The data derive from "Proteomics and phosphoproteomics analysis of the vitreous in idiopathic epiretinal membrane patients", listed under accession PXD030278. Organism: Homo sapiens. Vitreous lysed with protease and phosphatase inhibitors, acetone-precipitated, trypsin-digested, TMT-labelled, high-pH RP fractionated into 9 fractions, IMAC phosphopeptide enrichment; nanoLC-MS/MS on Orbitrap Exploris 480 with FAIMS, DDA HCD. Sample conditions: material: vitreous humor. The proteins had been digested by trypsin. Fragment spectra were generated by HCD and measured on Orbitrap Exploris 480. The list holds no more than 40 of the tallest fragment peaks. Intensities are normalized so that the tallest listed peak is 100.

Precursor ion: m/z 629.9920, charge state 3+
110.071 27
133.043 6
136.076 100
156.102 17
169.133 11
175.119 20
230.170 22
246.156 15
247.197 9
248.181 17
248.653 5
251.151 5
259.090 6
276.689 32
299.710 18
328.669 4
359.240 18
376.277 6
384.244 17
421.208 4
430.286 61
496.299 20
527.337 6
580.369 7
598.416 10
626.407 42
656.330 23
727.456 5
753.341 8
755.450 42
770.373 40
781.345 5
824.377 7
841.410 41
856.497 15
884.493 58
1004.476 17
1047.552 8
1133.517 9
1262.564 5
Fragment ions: 175.12 (y1); 246.16 (y2); 359.24 (y3); 496.30 (y4); 248.65 (y4²⁺); 656.33 (y5); 328.67 (y5²⁺); 770.37 (y6); 841.41 (y7); 421.21 (y7²⁺); 1004.48 (y8); 1133.52 (y9); 1262.56 (y10); 430.29 (b1); 527.34 (b2); 626.41 (b3); 755.45 (b4); 884.49 (b5); 1047.55 (b6); 753.34 (y6-NH3); 824.38 (y7-NH3); 598.42 (a3); 727.46 (a4); 856.50 (a5); 251.15 (int(HL)); 259.09 (int(EE)); 110.07 (imm. H); 133.04 (imm. C(cam)); 136.08 (imm. Y); 230.17 (intact tag)
Ranked matches: {"[TMT6plex]-K[Lactyl]PVEEYANC[Carbamidomethyl]HLAR": "leaning, 75%", "other": "doubtful, 25%"}
Measured neutral mass: 1886.954 Da